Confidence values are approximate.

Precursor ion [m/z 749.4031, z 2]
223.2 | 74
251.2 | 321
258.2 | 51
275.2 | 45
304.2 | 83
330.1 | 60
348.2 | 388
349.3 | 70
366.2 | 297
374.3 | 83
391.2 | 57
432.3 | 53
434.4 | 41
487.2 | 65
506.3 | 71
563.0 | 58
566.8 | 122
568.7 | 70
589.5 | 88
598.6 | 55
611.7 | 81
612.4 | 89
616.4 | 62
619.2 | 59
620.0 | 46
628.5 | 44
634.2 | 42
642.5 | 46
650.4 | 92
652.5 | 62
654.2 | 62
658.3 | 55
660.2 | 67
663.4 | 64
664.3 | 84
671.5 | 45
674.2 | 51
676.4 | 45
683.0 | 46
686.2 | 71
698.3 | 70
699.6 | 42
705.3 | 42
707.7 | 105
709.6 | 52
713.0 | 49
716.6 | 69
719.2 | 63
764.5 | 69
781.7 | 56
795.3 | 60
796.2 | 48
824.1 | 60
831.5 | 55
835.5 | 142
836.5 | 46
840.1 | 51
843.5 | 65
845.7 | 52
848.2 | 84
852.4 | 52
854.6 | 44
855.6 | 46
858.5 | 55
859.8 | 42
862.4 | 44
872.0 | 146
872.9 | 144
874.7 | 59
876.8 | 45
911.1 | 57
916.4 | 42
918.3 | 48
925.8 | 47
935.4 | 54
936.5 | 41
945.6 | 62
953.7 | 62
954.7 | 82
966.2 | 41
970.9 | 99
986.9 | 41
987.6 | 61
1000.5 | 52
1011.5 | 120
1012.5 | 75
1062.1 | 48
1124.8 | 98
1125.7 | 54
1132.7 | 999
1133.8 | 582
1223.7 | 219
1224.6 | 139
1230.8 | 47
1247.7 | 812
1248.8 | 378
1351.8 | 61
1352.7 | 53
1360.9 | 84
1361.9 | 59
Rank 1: HLDPSLANYLVQK 0.99
Monoisotopic mass: 1496.7987 Da
Protein's organism: Homo sapiens
Residues whose order the peaks leave open: P4-L6
Annotated peaks:
* 275.2 = y2
* 374.3 = y3
* 650.4 = y5
* 764.5 = y6
* 835.5 = y7
* 1132.7 = y10
* 566.8 = y10(2+)
* 1247.7 = y11
* 1360.9 = y12
* 251.2 = b2
* 366.2 = b3
* 663.4 = b6
* 1011.5 = b9
* 1124.8 = b10
* 1223.7 = b11
* 612.4 = b11(2+)
* 1351.8 = b12
* 258.2 = y2-NH3
* 348.2 = b3-H2O
* 831.5 = b8-NH3
* 223.2 = a2
* 836.5 = y7 isotope
* 1012.5 = b9 isotope
* 1125.7 = b10 isotope
* 1133.8 = y10 isotope
* 1224.6 = b11 isotope
* 1248.8 = y11 isotope
* 1352.7 = b12 isotope
* 1361.9 = y12 isotope

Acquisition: This one is from Homo sapiens. Sample conditions: material: cancer cells. Proteolysis: trypsin. Instrument: LTQ Orbitrap Velos; fragmentation: CID. Fragment m/z values are accurate only to about 0.5.